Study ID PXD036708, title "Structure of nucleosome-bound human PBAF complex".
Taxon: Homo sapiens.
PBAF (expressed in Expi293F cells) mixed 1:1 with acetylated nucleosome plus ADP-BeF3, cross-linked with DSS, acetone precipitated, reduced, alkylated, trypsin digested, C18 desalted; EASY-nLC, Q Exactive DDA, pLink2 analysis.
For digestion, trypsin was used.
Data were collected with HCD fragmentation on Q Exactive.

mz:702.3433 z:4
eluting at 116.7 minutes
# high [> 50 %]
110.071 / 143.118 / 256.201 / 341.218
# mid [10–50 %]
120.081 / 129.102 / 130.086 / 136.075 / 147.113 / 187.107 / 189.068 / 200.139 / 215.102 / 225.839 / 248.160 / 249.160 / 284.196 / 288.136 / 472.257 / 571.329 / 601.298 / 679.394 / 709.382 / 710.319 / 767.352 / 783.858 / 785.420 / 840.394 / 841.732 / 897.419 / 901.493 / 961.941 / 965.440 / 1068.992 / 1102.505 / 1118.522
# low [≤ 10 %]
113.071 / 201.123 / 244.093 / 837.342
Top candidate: [Carbamidomethyl]-LLGMVVDVENLFMSVHKEEDTDTK
Confidence in the match: fair
Runners-up: none found
Measured neutral mass: 2805.344 Da
Annotated peaks: 147.113 [y1], 248.160 [y2], 837.342 [y7], 965.440 [y8], 1102.505 [y9], 710.319 [y12²⁺], 783.858 [y13²⁺], 840.394 [y14²⁺], 897.419 [y15²⁺], 961.941 [y16²⁺], 1068.992 [y18²⁺], 1118.522 [y19²⁺], 841.732 [y22³⁺], 284.196 [b2], 341.218 [b3], 472.257 [b4], 571.329 [b5], 785.420 [b7], 129.102 [y1-H2O], 130.086 [y1-NH3], 143.118 [a1], 256.201 [a2], 187.107 [internal-SV], 189.068 [internal-GM], 215.102 [internal-VD], 244.093 [internal-EN], 288.136 [internal-GMV], 110.071 [H immonium], 120.081 [F immonium]